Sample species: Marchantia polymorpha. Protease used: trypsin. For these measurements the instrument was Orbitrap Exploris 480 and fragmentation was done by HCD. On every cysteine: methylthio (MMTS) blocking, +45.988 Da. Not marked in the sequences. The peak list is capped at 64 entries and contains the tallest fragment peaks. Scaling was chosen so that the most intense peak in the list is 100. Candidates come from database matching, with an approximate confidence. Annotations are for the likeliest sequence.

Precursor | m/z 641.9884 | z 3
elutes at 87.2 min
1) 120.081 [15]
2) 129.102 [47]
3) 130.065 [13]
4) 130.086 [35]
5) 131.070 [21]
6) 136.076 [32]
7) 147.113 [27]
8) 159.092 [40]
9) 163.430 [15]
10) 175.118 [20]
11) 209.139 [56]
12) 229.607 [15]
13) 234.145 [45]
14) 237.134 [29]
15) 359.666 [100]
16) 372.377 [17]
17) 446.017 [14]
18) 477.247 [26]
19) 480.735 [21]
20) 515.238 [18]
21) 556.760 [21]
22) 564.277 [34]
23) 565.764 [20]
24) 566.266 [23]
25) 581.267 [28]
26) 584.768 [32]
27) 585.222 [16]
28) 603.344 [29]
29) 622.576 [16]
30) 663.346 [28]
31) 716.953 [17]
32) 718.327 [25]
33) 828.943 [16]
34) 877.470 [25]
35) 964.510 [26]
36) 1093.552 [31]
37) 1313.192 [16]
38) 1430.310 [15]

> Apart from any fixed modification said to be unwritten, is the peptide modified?
None to report.

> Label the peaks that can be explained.
359.67 [b6^2]; 209.14 [a2]; 129.10 [y1-18]; 234.15 [y2]; 159.09 [imm W]; 130.09 [y1-17]; 564.28 [y5]; 1093.55 [y10]; 237.13 [b2]; 581.27 [b5]; 663.35 [y6]; 147.11 [y1]; 964.51 [y9]; 477.25 [y4]; 718.33 [b6]; 877.47 [y8]; 566.27 [b10-18^2 iso1]; 480.74 [b8^2]; 565.76 [b10-18^2]; 515.24 [b9-18^2]

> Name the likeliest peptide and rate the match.
HVNTEHLESTIVSGWSK
Est. probability: 99%

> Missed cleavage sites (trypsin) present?
Zero.

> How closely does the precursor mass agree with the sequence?
Theory gives m/z 641.9902; the error is then -2.7 ppm.

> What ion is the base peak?
The signal at m/z 359.666 is annotated b6^2: the first 6 residues (HVNTEH), charge 2+.

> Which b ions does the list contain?
b2, b5, b6 and b8.